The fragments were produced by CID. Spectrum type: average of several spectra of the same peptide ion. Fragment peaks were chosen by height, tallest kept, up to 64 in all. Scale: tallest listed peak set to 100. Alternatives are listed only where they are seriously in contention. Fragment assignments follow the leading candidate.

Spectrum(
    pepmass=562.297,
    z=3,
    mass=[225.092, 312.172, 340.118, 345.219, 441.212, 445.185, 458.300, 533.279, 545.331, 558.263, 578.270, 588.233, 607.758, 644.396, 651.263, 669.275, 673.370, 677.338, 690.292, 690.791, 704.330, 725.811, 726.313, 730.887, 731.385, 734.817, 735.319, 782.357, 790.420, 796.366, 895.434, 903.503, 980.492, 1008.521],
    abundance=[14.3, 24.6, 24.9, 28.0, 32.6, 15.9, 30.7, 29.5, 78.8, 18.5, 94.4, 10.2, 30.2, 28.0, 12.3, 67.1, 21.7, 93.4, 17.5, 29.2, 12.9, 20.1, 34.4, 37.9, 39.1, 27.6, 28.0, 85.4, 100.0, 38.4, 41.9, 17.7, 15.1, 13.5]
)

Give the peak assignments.
312.17 y2 +HR
441.21 y3 +E
578.27 y4 +H
677.34 y5 +V
790.42 y6 +L
903.50 y7 +I
673.37 y11++
730.89 y12++ +D
533.28 y13+++ +H
225.09 b2 +SH
340.12 b3 +D
669.28 b6 +ITD
782.36 b7 +L
895.43 b8 +I
1008.52 b9 +L
651.26 b6-H2O
445.19 internal-DITD
731.39 y12++ isotope

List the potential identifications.
SHDITDLILVHEHR
Est. probability: 0.99
Alternatives: none close